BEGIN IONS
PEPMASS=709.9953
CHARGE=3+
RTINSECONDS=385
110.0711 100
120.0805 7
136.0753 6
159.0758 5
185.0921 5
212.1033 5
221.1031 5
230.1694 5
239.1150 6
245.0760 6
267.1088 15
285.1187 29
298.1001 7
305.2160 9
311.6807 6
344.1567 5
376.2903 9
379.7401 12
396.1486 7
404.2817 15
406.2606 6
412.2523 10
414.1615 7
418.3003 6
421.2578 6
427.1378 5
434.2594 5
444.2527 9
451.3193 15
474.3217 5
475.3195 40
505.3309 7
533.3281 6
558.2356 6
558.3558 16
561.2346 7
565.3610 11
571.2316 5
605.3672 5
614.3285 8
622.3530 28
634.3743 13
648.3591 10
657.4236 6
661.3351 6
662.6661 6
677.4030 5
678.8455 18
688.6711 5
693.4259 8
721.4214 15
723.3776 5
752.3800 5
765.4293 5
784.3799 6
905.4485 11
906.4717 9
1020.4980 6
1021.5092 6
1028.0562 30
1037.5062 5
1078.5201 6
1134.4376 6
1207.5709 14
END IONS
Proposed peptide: [+304.2071]-VAM[+15.9949]VTTAC[+57.0215]HEFFEHE (near certain, 99%)
Modified residues: a TMTpro tag on the N-terminus, oxidation on M3 and carbamidomethylation on C8
Molecular formula: C87[13C]7H139N21[15N]2O29S2
Error: -4.0 ppm
Explained intensity: 49%
Backbone bonds with an ion: 8 of 14
Protein match: Protein S100-B (S100B, P04271)
Species: Homo sapiens
Neutral mass: 2126.964 Da
Cleavage: one end was not made by the enzyme
Order taken from the database: T5-A7, C8-F11, H14-E15
Identified fragments:
285.1187,y2
414.1615,y3
561.2346,y4
1134.4376,y8
404.2817,b1
475.3195,b2
622.3530,b3
721.4214,b4
784.3799,b11++
267.1088,y2-H2O
396.1486,y3-H2O
558.3558,b3-CH4SO
657.4236,b4-CH4SO
376.2903,a1
693.4259,a4
427.1378,internal C[+57.0215]HE
110.0711,immonium H
120.0805,immonium F
305.2160,cleaved tag

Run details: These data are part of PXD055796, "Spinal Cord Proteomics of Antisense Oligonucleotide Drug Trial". The biological source of the sample is Homo sapiens. Conditions of this sample: run type: fraction series; material: spinal cord tissue; extract: high-pH reversed-phase peptide fraction; fraction: 62. Digestion enzyme: trypsin. Instrument used: Orbitrap Astral. Fragmentation used: HCD.